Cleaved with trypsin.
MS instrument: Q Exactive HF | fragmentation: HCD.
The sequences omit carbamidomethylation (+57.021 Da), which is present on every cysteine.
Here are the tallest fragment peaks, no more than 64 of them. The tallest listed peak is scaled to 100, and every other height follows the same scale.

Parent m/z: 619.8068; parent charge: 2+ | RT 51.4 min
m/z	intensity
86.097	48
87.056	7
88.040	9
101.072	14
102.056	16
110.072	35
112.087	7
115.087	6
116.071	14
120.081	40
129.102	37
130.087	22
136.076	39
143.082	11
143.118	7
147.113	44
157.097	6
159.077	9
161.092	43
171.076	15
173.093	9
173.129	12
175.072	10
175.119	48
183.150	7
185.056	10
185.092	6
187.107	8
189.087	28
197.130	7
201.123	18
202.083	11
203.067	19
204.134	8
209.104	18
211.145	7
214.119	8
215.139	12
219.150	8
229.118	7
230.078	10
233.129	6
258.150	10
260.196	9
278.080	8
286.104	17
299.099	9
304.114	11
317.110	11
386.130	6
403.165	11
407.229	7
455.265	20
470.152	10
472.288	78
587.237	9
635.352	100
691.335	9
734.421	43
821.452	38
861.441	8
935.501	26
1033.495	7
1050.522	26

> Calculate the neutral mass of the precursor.
With 1.00728 as the proton mass, (m/z − 1.00728) × 2 = 1237.599 Da.

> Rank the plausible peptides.
1. TSDNSVYPTVR | 99%

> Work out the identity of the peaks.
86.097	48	unknown
87.056	7	immonium N
88.040	9	immonium D
101.072	14	unknown
102.056	16	unknown
110.072	35	unknown
112.087	7	immonium R-NH3
115.087	6	unknown
116.071	14	unknown
120.081	40	unknown
129.102	37	unknown
130.087	22	unknown
136.076	39	immonium Y
143.082	11	unknown
143.118	7	unknown
147.113	44	unknown
157.097	6	unknown
159.077	9	unknown
161.092	43	a2
171.076	15	b2-H2O
173.093	9	unknown
173.129	12	int TV-CO
175.072	10	int SD-CO
175.119	48	y1
183.150	7	unknown
185.056	10	int SD-H2O
185.092	6	unknown
187.107	8	int SV
189.087	28	b2
197.130	7	unknown
201.123	18	int TV
202.083	11	int NS
203.067	19	int SD
204.134	8	unknown
209.104	18	unknown
211.145	7	unknown
214.119	8	unknown
215.139	12	unknown
219.150	8	unknown
229.118	7	unknown
230.078	10	int DN
233.129	6	unknown
258.150	10	unknown
260.196	9	unknown
278.080	8	unknown
286.104	17	b3-H2O
299.099	9	int SDN-H2O
304.114	11	b3
317.110	11	int SDN
386.130	6	unknown
403.165	11	unknown
407.229	7	unknown
455.265	20	y4-NH3
470.152	10	unknown
472.288	78	y4
587.237	9	b6-NH3
635.352	100	y5
691.335	9	unknown
734.421	43	y6
821.452	38	y7
861.441	8	unknown
935.501	26	y8
1033.495	7	y9-NH3
1050.522	26	y9

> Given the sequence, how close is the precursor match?
+4.2 ppm, based on a calculated m/z of 619.8042.